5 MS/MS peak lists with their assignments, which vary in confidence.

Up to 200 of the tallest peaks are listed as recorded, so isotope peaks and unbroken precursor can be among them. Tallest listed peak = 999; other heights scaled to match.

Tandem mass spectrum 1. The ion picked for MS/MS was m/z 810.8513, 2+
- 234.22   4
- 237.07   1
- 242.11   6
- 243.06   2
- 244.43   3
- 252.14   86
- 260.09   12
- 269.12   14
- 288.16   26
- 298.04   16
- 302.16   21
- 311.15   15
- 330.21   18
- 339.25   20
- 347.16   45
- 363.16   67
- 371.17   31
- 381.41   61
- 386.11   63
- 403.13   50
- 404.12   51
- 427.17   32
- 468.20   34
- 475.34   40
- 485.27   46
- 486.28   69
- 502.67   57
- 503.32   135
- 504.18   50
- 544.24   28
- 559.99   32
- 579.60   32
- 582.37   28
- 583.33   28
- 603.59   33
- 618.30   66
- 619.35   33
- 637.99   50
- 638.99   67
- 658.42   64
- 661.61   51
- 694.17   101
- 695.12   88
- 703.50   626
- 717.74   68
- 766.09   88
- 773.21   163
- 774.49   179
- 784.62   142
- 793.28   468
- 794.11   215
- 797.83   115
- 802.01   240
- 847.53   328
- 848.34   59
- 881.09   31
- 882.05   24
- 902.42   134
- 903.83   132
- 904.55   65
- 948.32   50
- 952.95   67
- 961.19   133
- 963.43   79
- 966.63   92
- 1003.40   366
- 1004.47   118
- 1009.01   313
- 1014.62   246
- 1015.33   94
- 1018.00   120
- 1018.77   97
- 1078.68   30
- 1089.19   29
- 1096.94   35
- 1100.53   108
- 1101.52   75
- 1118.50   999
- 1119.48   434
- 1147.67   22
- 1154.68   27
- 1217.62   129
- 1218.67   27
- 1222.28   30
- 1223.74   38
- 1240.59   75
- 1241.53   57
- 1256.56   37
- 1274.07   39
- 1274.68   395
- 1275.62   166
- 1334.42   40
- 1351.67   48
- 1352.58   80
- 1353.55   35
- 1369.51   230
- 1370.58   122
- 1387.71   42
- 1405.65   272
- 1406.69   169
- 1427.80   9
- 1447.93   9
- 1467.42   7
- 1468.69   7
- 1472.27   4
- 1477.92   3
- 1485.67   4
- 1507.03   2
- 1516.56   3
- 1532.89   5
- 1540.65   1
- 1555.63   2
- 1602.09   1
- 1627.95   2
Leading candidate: SQMGVDTEDNYEPK(+8.01)
Posterior probability: 99%
Formula: C60[13C]6H101N15[15N]2O28S; Share of listed intensity explained: 59%
Fragment annotation:
mz,ion
252.14,y2
381.41,y3
544.24,y4
658.42,y5
773.21,y6
902.42,y7
1003.40,y8
1118.50,y9
559.99,y9²⁺
1217.62,y10
1274.68,y11
637.99,y11²⁺
1405.65,y12
703.50,y12²⁺
347.16,b3
404.12,b4
503.32,b5
618.30,b6
963.43,b9
1240.59,b11
1369.51,b12
363.16,y3-H2O
1100.53,y9-H2O
1256.56,y11-H2O
1387.71,y12-H2O
386.11,b4-H2O
485.27,b5-H2O
486.28,b5-NH3
1351.67,b12-H2O
1352.58,b12-NH3
475.34,a5
802.01,precursor-H2O²⁺
504.18,b5 M+1
619.35,b6 M+1
1004.47,y8 M+1
1119.48,y9 M+1
1218.67,y10 M+1
1241.53,b11 M+1
1275.62,y11 M+1
1353.55,b12-NH3 M+1
1370.58,b12 M+1
1406.69,y12 M+1

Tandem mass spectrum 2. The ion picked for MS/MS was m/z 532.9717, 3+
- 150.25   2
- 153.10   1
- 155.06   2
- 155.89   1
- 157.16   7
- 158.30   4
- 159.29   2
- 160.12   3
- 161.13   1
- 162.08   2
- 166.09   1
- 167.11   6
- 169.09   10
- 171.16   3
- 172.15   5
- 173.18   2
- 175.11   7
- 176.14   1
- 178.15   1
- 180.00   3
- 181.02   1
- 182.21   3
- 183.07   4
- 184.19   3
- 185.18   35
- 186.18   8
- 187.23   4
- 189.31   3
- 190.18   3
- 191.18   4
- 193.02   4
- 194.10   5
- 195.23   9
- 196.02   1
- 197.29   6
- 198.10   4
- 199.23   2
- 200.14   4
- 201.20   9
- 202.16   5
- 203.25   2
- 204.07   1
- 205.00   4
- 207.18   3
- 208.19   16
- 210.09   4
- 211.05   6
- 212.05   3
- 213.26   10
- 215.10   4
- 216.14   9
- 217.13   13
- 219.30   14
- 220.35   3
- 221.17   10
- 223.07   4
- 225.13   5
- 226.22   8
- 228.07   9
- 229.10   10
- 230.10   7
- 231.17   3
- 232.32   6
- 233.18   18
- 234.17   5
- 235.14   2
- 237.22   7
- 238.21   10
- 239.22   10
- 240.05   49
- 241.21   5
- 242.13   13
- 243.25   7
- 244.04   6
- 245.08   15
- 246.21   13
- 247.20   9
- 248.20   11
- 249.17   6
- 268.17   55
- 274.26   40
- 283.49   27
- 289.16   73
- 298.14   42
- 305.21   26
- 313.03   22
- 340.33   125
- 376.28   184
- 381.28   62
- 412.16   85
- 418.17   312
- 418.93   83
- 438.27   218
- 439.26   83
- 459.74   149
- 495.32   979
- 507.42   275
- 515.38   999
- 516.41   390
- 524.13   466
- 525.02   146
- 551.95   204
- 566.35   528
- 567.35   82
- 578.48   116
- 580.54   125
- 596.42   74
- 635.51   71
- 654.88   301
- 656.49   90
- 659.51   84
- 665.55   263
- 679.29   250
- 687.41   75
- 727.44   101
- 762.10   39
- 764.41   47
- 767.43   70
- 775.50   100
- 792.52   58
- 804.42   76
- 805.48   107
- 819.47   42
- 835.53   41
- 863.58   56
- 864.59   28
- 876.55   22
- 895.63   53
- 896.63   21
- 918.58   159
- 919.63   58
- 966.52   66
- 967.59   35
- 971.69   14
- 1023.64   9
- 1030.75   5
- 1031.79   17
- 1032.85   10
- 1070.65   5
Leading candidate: MK(+8.01)PAAPGTGVIAGGPVR(+10.01)
Posterior probability: 99%
Formula: C57[13C]12H119N15[15N]6O19S; Share of listed intensity explained: 46%; Protein: Small ribosomal subunit protein uS5 (rpsE, A6QJ75); Location: 96-112
Fragment annotation:
mz,ion
185.18,y1
381.28,y3
438.27,y4
495.32,y5
566.35,y6
679.29,y7
340.33,y7²⁺
835.53,y9
665.55,y15²⁺
268.17,b2
819.47,b9
459.74,b10²⁺
551.95,b12²⁺
580.54,b13²⁺
656.49,y15-H2O²⁺
418.17,y9²⁺ or b4-H2O
507.42,b11-H2O²⁺ or b5
918.58,b10 or y10-H2O
439.26,y4 M+1
567.35,y6 M+1

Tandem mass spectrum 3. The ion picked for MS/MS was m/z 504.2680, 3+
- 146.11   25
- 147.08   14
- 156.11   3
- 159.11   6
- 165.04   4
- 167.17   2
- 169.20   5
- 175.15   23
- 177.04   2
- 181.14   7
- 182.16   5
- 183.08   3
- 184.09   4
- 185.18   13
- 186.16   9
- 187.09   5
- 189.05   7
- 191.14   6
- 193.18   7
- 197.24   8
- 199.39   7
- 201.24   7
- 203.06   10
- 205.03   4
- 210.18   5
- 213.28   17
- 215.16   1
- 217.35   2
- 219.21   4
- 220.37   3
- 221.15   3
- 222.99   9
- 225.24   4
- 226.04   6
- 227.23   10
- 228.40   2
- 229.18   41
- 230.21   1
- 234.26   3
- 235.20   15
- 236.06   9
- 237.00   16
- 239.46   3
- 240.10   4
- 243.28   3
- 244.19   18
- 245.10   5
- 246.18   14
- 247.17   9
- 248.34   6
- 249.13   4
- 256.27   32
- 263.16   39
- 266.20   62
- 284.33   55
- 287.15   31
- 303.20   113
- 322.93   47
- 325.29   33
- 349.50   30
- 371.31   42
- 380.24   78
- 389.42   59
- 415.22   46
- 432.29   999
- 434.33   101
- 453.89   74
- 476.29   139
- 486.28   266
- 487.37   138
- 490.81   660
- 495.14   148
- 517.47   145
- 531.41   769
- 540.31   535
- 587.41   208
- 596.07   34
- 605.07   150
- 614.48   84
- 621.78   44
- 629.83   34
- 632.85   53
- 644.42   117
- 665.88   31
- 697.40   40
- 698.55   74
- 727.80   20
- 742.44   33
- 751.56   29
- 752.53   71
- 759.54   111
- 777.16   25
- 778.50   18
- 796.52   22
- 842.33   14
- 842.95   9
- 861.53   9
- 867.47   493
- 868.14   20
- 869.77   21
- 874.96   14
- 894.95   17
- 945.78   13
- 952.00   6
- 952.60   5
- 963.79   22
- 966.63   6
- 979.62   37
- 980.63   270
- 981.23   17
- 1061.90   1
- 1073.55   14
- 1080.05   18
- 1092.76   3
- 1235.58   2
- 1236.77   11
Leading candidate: (+57.02)-ILYSAFDLVEQR
Posterior probability: 70%
Other possibilities: something else, 30%
Fragment annotation:
mz,ion
175.15,y1
303.20,y2
432.29,y3
531.41,y4
644.42,y5
322.93,y5²⁺
759.54,y6
380.24,y6²⁺
453.89,y7²⁺
614.48,y10²⁺
284.33,b2
752.53,b6
867.47,b7
434.33,b7²⁺
980.63,b8
490.81,b8²⁺
540.31,b9²⁺
605.07,b10²⁺
415.22,y3-NH3
742.44,y6-NH3
371.31,y6-H2O²⁺
587.41,b5-H2O
596.07,b10-H2O²⁺
256.27,a2

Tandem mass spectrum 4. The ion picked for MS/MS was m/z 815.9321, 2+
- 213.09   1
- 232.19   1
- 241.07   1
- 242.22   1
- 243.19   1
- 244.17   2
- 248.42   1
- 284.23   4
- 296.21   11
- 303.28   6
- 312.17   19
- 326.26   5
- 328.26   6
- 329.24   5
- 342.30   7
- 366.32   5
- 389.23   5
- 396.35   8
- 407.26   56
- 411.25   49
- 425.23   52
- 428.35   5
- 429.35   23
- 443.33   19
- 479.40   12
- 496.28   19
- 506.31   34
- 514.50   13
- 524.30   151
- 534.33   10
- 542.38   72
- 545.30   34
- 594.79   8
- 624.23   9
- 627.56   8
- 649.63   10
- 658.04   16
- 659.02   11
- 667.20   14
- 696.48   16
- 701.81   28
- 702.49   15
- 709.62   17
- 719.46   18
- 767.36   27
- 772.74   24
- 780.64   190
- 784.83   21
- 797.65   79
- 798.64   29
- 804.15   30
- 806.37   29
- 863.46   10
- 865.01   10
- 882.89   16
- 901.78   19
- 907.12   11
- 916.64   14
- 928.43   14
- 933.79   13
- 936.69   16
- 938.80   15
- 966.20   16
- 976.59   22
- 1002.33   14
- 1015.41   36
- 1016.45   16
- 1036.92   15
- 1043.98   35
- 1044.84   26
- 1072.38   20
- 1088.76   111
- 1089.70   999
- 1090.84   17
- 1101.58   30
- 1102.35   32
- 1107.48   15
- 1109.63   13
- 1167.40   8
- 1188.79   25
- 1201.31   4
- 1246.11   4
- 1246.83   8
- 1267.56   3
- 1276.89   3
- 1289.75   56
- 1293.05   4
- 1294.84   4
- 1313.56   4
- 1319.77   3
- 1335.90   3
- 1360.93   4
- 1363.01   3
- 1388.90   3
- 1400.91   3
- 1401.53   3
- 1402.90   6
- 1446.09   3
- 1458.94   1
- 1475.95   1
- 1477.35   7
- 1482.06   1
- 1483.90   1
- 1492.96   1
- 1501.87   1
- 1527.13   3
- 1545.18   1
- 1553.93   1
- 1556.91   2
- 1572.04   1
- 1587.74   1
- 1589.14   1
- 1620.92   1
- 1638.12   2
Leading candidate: EVITVPFNDINAYK(+8.01)
Posterior probability: 90%
Formula: C69[13C]6H115N15[15N]2O23; Share of listed intensity explained: 50%; Protein: Glutamate-1-semialdehyde 2,1-aminomutase 2 (hemL2, A6QI46); Location: 178-191
Fragment annotation:
mz,ion
1089.70,y9
545.30,y9²⁺
1188.79,y10
1289.75,y11
701.81,y12²⁺
542.38,b5
1015.41,b9
425.23,b4-H2O
524.30,b5-H2O
1016.45,b9 M+1
1090.84,y9 M+1

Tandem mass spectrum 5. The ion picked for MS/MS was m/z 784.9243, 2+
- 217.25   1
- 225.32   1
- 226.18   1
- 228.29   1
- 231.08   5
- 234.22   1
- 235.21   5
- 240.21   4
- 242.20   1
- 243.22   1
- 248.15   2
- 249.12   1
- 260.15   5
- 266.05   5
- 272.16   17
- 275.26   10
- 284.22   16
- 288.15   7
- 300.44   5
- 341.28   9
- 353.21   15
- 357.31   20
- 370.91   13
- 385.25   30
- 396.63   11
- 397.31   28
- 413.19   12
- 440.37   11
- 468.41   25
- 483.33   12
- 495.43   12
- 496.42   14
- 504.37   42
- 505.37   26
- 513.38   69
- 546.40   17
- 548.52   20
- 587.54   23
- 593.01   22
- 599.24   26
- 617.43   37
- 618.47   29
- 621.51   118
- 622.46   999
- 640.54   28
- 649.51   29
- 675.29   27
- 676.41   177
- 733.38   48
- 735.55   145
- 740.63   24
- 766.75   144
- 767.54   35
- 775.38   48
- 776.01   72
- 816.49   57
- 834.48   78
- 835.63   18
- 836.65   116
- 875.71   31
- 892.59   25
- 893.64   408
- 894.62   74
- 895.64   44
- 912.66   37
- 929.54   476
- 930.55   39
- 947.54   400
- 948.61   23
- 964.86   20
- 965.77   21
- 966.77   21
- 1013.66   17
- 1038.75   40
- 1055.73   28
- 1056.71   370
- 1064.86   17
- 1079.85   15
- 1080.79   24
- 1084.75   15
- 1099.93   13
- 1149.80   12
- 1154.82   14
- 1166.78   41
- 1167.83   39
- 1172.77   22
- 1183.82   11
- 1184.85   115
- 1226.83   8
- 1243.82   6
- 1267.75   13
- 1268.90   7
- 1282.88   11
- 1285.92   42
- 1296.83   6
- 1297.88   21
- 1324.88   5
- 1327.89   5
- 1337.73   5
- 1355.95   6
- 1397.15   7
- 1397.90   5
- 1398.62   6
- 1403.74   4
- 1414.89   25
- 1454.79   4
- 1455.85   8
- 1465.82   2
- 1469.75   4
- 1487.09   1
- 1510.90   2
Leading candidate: AAELQYGTIPQLEK(+8.01)
Posterior probability: 99%
Formula: C64[13C]6H113N15[15N]2O23; Share of listed intensity explained: 74%; Protein: Chaperone protein ClpB (clpB, Q99VB5); Location: 497-510
Fragment annotation:
mz,ion
397.31,y3
622.46,y5
735.55,y6
836.65,y7
893.64,y8
1056.71,y9
1184.85,y10
593.01,y10²⁺
1297.88,y11
649.51,y11²⁺
385.25,b4
513.38,b5
676.41,b6
733.38,b7
834.48,b8
947.54,b9
1172.77,b11
1285.92,b12
1414.89,b13
875.71,y8-H2O
1038.75,y9-H2O
1166.78,y10-H2O
816.49,b8-H2O
929.54,b9-H2O
357.31,a4
776.01,precursor-H2O²⁺
835.63,b8 M+1
894.62,y8 M+1
948.61,b9 M+1

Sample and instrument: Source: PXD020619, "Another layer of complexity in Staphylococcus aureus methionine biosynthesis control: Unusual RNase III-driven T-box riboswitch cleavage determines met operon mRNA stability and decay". Sample organism: Staphylococcus aureus subsp. aureus str. Newman. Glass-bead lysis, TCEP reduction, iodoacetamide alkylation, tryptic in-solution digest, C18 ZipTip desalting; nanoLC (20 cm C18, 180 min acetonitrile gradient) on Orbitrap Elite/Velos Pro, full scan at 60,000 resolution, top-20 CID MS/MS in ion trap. The proteins had been digested by trypsin. Fragment m/z values are accurate only to about 0.5.